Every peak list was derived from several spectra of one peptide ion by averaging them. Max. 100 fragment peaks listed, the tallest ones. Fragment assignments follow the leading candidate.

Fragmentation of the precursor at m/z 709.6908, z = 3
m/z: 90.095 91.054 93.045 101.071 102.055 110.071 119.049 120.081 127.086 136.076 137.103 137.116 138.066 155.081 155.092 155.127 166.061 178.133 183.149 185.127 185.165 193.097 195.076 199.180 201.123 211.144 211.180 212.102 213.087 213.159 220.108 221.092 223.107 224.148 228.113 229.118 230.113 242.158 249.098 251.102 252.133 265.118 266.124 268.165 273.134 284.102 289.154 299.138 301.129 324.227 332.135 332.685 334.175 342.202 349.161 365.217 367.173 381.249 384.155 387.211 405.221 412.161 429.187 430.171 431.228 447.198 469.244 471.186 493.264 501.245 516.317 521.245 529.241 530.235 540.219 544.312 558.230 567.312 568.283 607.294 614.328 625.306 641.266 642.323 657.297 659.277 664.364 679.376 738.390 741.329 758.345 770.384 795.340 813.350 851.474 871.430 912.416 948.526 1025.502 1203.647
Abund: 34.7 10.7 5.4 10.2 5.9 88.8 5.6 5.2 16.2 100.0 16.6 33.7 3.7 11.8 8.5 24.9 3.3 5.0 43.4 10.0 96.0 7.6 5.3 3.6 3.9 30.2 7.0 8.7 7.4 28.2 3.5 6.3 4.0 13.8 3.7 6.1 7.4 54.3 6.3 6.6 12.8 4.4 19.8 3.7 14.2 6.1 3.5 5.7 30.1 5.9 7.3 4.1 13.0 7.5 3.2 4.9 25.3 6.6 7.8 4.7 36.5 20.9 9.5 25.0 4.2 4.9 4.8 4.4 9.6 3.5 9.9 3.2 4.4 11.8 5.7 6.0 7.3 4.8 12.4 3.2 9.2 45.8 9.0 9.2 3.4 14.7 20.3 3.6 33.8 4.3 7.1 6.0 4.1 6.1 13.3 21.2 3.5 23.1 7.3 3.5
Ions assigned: 213.159: b2 | 342.202: b3 | 642.323: b5 | 770.384: b6 | 185.165: a2 | 614.328: a5 | 324.227: int(PLI) | 334.175: int(IGY) | 381.249: int(PLIG) | 384.155: int(GYY) | 412.161: int(EYH-H2O) | 429.187: int(YHQ) | 430.171: int(EYH) | 471.186: int(GYYS) | 529.241: int(VEYH) | 544.312: int(PLIGY) | 558.230: int(EYHQ) | 101.071: Q immonium | 102.055: E immonium | 110.071: H immonium | 136.076: Y immonium
Shortlist:
#1 LVEYHQM(+57.02)T(+57.02)APLIGYYSK	80%
#2 LVEYHQMT(+57.02)APLIGYYSK(+57.02)	5%
These differ only in where the modification sits.
Protein: Adenylate kinase (adk, P69441) | Protein positions: 168-184 | Organism: Escherichia coli

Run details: Sample from Escherichia coli. These are HCD spectra.